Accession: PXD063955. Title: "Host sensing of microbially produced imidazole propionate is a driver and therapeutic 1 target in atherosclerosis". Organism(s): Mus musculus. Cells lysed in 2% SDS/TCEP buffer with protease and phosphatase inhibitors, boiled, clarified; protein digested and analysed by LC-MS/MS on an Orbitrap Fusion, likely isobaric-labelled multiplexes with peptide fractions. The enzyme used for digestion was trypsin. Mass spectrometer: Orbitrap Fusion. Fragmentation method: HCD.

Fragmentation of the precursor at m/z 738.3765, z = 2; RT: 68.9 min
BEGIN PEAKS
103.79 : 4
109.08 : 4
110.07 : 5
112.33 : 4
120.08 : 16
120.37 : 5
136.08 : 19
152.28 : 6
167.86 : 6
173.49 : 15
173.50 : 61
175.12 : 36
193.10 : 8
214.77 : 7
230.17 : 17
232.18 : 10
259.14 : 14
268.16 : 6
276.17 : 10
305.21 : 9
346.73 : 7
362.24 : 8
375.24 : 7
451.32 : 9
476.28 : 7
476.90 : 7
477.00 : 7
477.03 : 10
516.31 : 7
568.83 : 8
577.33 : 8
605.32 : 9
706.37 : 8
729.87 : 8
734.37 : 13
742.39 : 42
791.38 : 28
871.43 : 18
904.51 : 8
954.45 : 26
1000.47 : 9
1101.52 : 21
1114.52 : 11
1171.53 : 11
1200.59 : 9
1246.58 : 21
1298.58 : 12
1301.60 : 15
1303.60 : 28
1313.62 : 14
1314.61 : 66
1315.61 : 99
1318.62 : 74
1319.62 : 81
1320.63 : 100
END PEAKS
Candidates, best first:
1. (tmtpro)-GNEEGYFVTR | 99%
Modifications: a TMTpro tag on the N-terminus; Formula: C59[13C]7H99N15[15N]2O21; Mass error: +0.5 ppm; Explained intensity: 31%; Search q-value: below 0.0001; Source protein: Fibulin-2 (Fbln2, P37889); Protein positions: 1161-1170; Taxon: Mus musculus; Order not fixed by the main ion series: none
Identified fragments:
742.39 y6
175.12 y1
791.38 b5
954.45 b6
1101.52 b7
136.08 Imm-Y
871.43 y7
120.08 Imm-F
259.14 y2-NH3
734.37 b4
1114.52 y9
276.17 y2
305.21 intact tag
1200.59 b8
1000.47 y8
605.32 b3
706.37 a4
577.33 a3
362.24 b1
729.87 precursor-NH3^2+
375.24 y3
476.28 b2